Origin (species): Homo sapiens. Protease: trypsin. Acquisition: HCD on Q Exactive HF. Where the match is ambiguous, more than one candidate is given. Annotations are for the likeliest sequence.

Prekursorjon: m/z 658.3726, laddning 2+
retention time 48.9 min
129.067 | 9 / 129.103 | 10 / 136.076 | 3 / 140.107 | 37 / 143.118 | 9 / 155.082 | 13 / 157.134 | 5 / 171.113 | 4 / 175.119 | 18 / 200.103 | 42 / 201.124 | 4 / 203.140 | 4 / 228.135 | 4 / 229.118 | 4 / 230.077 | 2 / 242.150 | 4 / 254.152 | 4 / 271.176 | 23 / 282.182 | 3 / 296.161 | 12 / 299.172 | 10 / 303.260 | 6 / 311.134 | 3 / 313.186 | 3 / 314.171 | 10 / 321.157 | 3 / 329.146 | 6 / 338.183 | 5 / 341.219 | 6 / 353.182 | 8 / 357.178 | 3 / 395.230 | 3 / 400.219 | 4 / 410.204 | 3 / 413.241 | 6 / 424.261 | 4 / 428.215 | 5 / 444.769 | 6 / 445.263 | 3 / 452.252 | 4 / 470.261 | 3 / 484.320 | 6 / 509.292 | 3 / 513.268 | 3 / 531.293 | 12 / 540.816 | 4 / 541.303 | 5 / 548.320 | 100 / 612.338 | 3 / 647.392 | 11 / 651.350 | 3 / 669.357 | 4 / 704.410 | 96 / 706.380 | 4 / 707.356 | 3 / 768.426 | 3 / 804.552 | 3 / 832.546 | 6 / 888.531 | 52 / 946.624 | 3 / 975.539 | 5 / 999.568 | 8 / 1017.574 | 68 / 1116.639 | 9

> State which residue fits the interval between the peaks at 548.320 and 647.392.
It works out to 99.072, which fits valine (V) (residue mass 99.068).

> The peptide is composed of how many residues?
Peptide length = 12 residues.

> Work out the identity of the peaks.
b2 (129.067); imm(Y) (136.076); AV-CO internal (143.118); AV internal (171.113); y1 (175.119); b3 (200.103); VE-CO internal (201.124); GAV internal (228.135); VE internal (229.118); K(prop)G internal (242.150); GVP internal (254.152); a4 (271.176); EK(prop)-H2O internal (296.161); b4 (299.172); EK(prop) internal (314.171); y2-NH3 (321.157); y2 (338.183); K(prop)GV internal (341.219); GAVE internal (357.178); VEK(prop)-H2O internal (395.230); a5 (400.219); b5-H2O (410.204); VEK(prop) internal (413.241); b5 (428.215); y7²⁺ (444.769); VEK(prop)G internal (470.261); y8²⁺ (509.292); y4-NH3 (531.293); y4 (548.320); b6 (612.338); y5 (647.392); b7-H2O (651.350); b7 (669.357); y6 (704.410); b8 (768.426); y7 (888.531); y8-H2O (999.568); y8 (1017.574); y9 (1116.639)

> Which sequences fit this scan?
AGAVEK(prop)GVPLYR (fairly confident, 90%)

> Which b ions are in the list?
b2, b3, b4, b5, b6, b7 and b8.

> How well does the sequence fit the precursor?
The calculated m/z equals 658.3721; accordingly, the error equals +0.8 ppm.